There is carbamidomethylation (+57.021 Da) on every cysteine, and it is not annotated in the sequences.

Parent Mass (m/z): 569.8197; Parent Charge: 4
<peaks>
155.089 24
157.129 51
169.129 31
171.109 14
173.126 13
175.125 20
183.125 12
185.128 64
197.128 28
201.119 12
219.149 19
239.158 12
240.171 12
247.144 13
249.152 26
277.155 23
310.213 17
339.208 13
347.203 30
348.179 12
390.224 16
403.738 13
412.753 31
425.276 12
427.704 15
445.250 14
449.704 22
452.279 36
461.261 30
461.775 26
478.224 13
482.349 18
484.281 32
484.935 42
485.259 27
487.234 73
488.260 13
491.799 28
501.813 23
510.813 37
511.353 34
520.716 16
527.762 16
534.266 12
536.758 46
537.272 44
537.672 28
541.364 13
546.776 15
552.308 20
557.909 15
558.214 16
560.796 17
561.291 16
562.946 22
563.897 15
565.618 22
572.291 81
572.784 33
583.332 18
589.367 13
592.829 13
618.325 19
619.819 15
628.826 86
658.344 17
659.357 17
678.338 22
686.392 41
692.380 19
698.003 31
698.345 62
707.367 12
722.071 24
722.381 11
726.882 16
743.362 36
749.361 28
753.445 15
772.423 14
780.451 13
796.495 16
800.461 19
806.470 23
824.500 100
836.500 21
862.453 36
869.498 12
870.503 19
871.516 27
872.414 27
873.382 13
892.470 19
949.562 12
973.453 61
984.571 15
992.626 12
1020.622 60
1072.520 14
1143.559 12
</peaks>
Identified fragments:
| m/z | ion |
|---|---|
| 185.128 | b2+ |
| 310.213 | internal PVL |
| 347.203 | y3+ |
| 412.753 | b8++ |
| 427.704 | y7-H2O++ |
| 452.279 | b9-H2O++ |
| 478.224 | y8-H2O++ |
| 487.234 | y8++ |
| 501.813 | b10-H2O++ |
| 510.813 | b10++ |
| 527.762 | y9-H2O++ |
| 536.758 | y9++ |
| 583.332 | y5+ |
| 619.819 | y11-H2O++ |
| 628.826 | y11++ |
| 726.882 | y13++ |
| 743.362 | y6+ |
| 824.500 | b8+ |
| 872.414 | y7+ |
| 973.453 | y8+ |
| 992.626 | a10+ |
| 1020.622 | b10+ |
| 1072.520 | y9+ |
| 1143.559 | y10+ |
Likeliest peptide: LATLRPTAPVLAVTECVHTAR (99%)
Explained intensity: 34%
Backbone bonds with an ion: 10 of 20
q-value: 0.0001
Protein match: pyruvate kinase (PYKII, A0A125YUJ7)
Neutral mass: 2275.250 Da
Residues the ladder does not order: L1-A2, T3-A8, P9-V10, V17-H18, T19-R21

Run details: Sample species: Toxoplasma gondii ME49. Proximity-labelling proteomics in Toxoplasma gondii to map protein neighbourhoods of the inner conoid. CF5-TurboID samples were compared with cytosolic TurboID controls, and N- and C-terminal ICAT TurboID fusions were compared with matching controls, with two to three biological replicates each. Peptides were generated by digestion with trypsin.